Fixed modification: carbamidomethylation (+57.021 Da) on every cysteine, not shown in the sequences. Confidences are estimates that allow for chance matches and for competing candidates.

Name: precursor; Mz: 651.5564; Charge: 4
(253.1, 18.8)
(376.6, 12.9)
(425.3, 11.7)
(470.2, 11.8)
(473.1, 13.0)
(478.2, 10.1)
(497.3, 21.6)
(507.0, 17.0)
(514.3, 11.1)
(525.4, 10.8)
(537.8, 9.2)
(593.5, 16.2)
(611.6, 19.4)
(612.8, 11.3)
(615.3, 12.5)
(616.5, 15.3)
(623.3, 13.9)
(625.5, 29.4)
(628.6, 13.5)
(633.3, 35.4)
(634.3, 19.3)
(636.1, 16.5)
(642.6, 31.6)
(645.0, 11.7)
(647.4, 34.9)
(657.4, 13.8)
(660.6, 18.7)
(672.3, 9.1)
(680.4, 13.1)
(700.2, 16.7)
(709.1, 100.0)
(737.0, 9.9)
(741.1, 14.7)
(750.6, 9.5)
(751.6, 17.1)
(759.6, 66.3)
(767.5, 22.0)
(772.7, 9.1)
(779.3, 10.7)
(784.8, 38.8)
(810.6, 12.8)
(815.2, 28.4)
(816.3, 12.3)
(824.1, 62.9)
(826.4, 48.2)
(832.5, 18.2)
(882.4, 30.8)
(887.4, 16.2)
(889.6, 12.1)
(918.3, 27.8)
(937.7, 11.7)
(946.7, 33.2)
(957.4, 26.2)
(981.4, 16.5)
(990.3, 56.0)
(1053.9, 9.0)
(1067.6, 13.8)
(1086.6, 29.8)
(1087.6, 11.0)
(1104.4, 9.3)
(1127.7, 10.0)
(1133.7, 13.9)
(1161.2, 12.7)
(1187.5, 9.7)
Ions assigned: {"525.4": "y5", "709.1": "y13 2+", "759.6": "y14 2+", "824.1": "y15 2+", "889.6": "y16 2+", "918.3": "y17 2+", "946.7": "y18 2+", "990.3": "y19 2+", "1127.7": "y21 2+", "784.8": "y22 3+", "253.1": "b2", "497.3": "b4", "826.4": "b8", "957.4": "b9", "1086.6": "b10", "1187.5": "b11", "642.6": "b12 2+", "660.6": "y12 2+ or y19 3+", "647.4": "p-H2O 4+", "1087.6": "b10 isotope"}
Putative peptide: HDPFQSGGMETPSHDRVEAGAIHK
Est. probability: 99%
Alternatives: none
Modifications: none
Elemental formula: C110H167N35O37S
Calculated monoisotopic mass: 2602.1983 Da
Error: -0.7 ppm
Intensity explained: 50%
Bond coverage: 12 of 23
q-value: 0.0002
Measured neutral mass: 2602.196 Da
Order not fixed by the main ion series: H1-D2, S13-A19, G20-K24

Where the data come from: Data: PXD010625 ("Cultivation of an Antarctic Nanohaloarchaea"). Conditions of this sample: run type: fraction series; organism: Candidatus Nanohaloarchaeum antarcticus with Halorubrum lacusprofundi (enrichment co-culture); material: cells (whole cell protein extract); extract: SDS-PAGE gel slice, in-gel trypsin digest; fraction: gel slice 95-175 kDa. The digesting enzyme was trypsin. Mass spectrometer used: Orbitrap Fusion Lumos. Fragment m/z values are accurate only to about 0.5.